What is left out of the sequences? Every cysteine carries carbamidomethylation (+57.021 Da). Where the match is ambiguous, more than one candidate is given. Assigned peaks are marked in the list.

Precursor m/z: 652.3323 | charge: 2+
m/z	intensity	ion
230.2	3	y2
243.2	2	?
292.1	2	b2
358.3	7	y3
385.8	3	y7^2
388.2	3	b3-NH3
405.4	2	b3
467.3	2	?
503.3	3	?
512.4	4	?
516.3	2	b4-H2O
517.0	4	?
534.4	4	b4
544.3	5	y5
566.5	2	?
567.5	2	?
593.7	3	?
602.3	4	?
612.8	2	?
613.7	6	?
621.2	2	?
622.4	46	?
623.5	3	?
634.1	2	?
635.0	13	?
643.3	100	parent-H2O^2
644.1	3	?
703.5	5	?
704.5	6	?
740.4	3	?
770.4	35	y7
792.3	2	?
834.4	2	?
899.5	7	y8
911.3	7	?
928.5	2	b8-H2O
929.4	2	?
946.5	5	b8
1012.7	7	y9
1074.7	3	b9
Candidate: QYIEPESVKPN
Certainty: 99%
Modifications: none; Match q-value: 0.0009; Source protein: mRNA cap guanine-N(7) methyltransferase (ABD1, P32783); Residues the ladder does not order: Q1-Y2, P5-E6, S7-V8, P10-N11

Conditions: The sample analysed here came from Saccharomyces cerevisiae. The sample was digested using trypsin. Data acquired on LTQ Orbitrap. Fragment tolerance: 0.5 m/z.